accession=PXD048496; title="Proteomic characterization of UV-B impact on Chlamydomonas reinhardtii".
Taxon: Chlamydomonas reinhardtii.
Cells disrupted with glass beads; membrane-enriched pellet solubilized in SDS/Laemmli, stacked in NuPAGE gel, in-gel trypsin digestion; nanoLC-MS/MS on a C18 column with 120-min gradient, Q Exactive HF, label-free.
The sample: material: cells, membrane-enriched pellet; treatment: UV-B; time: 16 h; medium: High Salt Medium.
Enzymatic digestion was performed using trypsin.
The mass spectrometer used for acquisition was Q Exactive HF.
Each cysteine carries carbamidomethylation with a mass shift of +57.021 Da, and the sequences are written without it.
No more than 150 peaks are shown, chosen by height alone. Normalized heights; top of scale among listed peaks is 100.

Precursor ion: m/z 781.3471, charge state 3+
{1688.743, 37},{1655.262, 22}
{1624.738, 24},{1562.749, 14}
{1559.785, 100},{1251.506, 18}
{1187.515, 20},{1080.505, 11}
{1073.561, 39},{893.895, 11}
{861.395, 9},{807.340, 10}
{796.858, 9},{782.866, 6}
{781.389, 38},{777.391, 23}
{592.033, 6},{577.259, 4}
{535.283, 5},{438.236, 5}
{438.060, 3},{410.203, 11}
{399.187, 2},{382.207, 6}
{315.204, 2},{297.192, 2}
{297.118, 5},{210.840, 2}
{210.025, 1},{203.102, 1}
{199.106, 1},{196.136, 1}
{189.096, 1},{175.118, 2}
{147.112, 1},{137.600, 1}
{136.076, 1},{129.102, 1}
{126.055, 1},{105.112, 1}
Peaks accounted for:
| m/z | ion |
|---|---|
| 175.12 | y_1+ +R |
| 577.26 | y_5+ |
| 807.34 | y_7+ +TE |
| 1251.51 | y_11+ |
| 1688.74 | y_15+ |
| 297.12 | b_3+ +(-17.03)-QNA |
| 410.20 | b_4+ +I |
| 1187.52 | y_11-CH4SO+ |
| 1624.74 | y_15-CH4SO+ |
| 382.21 | a_4+ |
| 438.24 | internal PPKD |
| 535.28 | internal PPPKD |
Leading candidate: (-17.03)-QNAIM(+15.99)PPPKDPEM(+15.99)ATEEESGR [0.90]
Elemental formula: C96H152N26O38S2
Theoretical neutral mass: 2341.0202 Da
Share of listed intensity explained: 32%
Bond coverage: 7 of 20
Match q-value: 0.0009
Source protein: Uncharacterized protein (CHLRE_03g171100v5, A0A2K3DX26)
Residues: 169-189
Organism: Chlamydomonas reinhardtii
Measured neutral mass: 2341.019 Da